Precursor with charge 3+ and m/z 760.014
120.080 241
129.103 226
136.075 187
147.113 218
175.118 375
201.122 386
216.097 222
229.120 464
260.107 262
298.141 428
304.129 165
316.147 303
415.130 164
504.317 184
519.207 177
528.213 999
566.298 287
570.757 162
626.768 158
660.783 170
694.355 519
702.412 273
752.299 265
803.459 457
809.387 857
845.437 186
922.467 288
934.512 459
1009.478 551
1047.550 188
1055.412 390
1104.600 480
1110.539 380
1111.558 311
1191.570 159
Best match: [Formyl]-FQSSHHSTDITSLDQYVER - 85%
Formula: C97H144N28O36
Monoisotopic mass: 2277.0298 Da
Intensity explained: 60%
Cleavages seen: 10 of 18
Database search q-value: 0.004
Protein: Endoplasmin (Hsp90b1, Q66HD0)
Position in protein: 512-530
Species: Rattus norvegicus
Precursor neutral mass: 2277.020 Da
Annotated peaks:
mz,ion
120.080,Imm-F
136.075,Imm-Y
175.118,y1
201.122,internal SL
216.097,internal QS
229.120,internal DI
304.129,b2
519.207,b9-H2O(2+)
528.213,b9(2+)
566.298,y4
626.768,b11-NH3(2+)
694.355,y5
752.299,b6
809.387,y6
922.467,y7
1009.478,y8
1055.412,b9
1110.539,y9

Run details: The sample comes from Rattus norvegicus. Conditions of this sample: material: neonatal cardiomyocyte and sympathetic neuron co-culture cells; treatment: co-culture with sympathetic stellate neurons. Protease used: trypsin. Mass spectrometer used: Q Exactive.